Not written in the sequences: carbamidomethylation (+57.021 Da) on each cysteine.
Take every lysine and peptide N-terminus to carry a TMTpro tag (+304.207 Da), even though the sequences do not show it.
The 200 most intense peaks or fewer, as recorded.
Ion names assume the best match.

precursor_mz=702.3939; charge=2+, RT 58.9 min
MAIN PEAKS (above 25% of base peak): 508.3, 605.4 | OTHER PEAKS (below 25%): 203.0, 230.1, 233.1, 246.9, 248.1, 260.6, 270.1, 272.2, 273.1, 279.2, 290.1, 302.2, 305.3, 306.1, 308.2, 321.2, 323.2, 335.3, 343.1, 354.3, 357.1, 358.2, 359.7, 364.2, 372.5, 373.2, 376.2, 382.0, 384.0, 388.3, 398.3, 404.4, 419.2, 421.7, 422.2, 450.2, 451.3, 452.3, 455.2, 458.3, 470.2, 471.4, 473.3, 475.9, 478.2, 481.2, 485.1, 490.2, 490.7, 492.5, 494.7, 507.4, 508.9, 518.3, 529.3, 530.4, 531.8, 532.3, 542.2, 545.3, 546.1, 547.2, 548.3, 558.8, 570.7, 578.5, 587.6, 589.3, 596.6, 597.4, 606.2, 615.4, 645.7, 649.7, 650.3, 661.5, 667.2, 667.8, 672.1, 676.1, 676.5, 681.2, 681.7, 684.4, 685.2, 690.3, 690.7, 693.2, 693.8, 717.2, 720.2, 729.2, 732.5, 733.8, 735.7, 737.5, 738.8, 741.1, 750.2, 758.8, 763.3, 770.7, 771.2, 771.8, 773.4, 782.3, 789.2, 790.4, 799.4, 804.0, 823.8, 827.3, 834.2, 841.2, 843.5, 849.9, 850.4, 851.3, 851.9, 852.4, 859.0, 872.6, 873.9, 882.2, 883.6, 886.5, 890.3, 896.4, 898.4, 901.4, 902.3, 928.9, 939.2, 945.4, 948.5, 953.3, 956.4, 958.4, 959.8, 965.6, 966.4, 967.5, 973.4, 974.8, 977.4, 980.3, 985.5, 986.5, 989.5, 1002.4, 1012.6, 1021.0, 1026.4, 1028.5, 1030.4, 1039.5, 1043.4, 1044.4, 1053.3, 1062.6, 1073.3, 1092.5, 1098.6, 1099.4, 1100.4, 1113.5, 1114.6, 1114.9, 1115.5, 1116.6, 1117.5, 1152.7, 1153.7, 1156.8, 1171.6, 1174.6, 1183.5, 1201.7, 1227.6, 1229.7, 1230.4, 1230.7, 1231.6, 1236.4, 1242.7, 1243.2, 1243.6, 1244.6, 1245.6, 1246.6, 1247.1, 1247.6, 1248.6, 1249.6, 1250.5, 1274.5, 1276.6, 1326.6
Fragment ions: 518.3 -> b2, 605.4 -> b3, 1229.7 -> b9, 615.4 -> b9 2+, 684.4 -> b4-H2O or y6-H2O, 606.2 -> b3 M+1
Rank 1: NVSPAVLEDR - 99%
Elemental formula: C54[13C]7H103N15[15N]2O20; Calculated mass: 1402.7741 Da; Precursor error: -0.6 ppm; Share of listed intensity explained: 27%; Cleavages seen: 3 of 9; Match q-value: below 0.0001; Measured neutral mass: 1402.773 Da

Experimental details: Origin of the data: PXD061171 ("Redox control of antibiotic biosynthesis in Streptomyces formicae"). The specimen is from Streptomyces formicae. Sample conditions: material: whole-cell biomass; medium: SFM agar; time: 5 days growth. The peptides come from proteins digested with trypsin. Acquisition: CID on Orbitrap Eclipse. Fragment masses are of low resolution, good to about 0.5 m/z.